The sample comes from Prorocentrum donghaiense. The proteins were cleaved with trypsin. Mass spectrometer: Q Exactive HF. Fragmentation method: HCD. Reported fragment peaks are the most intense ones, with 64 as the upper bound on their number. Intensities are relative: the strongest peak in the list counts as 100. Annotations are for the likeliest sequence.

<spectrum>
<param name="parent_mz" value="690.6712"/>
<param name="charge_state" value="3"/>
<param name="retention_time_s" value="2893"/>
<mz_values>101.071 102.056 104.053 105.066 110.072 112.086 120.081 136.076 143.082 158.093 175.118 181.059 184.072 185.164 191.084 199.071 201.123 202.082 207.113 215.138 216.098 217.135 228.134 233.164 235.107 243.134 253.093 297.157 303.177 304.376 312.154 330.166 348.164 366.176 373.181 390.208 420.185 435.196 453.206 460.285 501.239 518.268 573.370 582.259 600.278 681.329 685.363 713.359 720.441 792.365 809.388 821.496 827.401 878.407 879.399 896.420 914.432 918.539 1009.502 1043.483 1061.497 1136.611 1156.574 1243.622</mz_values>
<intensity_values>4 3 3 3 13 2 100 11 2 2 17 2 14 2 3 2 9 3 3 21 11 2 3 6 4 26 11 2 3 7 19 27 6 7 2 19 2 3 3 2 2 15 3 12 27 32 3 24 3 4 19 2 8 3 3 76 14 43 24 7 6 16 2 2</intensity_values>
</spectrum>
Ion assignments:
101.07 → imm(Q)
110.07 → imm(H)
112.09 → imm(R-NH3)
120.08 → imm(F)
136.08 → imm(Y)
158.09 → y1-NH3
175.12 → y1
184.07 → internal NS-H2O
201.12 → internal IS
202.08 → internal NS
207.11 → internal SF-CO
216.10 → internal QS
228.13 → internal LN
235.11 → internal SF
253.09 → b2
303.18 → y3
348.16 → b3-H2O
366.18 → b3
373.18 → y4-NH3
390.21 → y4
420.19 → internal QYQ
435.20 → b4-H2O
453.21 → b4
501.24 → y5-NH3
518.27 → y5
582.26 → b5-H2O
600.28 → b5
681.33 → y6
685.36 → a6
713.36 → b6
792.37 → y7-NH3
809.39 → y7
827.40 → b7
896.42 → b8-H2O
914.43 → b8
1009.50 → y9
1043.48 → b9-H2O
1061.50 → b9
1156.57 → y10
Best hit: HDISFLNSFVTQYQSGAR (confident, 99%)
Formula: C92H136N26O29 | Calculated monoisotopic mass: 2068.9967 Da | Precursor mass error: -2.4 ppm | Intensity explained: 72% | Backbone bonds with an ion: 14 of 17 | From protein: Uncharacterized protein (PCOR1329_LOCUS79870, A0ABN9XVY5)